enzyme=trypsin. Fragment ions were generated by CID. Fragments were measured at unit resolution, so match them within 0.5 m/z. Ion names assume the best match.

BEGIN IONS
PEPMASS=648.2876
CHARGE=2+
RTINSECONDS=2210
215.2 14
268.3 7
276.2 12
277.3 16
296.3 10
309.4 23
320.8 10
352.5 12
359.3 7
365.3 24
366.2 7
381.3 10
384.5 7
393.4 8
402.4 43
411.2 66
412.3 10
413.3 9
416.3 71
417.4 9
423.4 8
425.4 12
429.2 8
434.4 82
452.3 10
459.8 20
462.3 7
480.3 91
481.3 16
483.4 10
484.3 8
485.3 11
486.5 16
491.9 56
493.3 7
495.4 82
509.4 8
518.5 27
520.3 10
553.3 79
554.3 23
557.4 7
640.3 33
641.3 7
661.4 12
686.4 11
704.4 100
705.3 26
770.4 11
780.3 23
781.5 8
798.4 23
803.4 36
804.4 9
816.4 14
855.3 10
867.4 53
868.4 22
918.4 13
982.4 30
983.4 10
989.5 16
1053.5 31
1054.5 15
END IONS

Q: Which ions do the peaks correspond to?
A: 215.2 is a2, 276.2 is y2, 296.3 is b3-H2O, 309.4 is y5^2, 411.2 is b4-H2O, 412.3 is b4-H2O 13C, 423.4 is y3, 429.2 is b4, 434.4 is y7^2, 462.3 is y4-H2O, 480.3 is y4, 481.3 is y4 13C, 491.9 is y8^2, 704.4 is y6, 705.3 is y6 13C, 798.4 is b7-H2O, 816.4 is b7, 855.3 is b8-H2O, 867.4 is y7, 868.4 is y7 13C, 982.4 is y8, 983.4 is y8 13C, 1053.5 is y9, 1054.5 is y9 13C

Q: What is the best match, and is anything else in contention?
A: EIADYSHGM(ox)TR 99%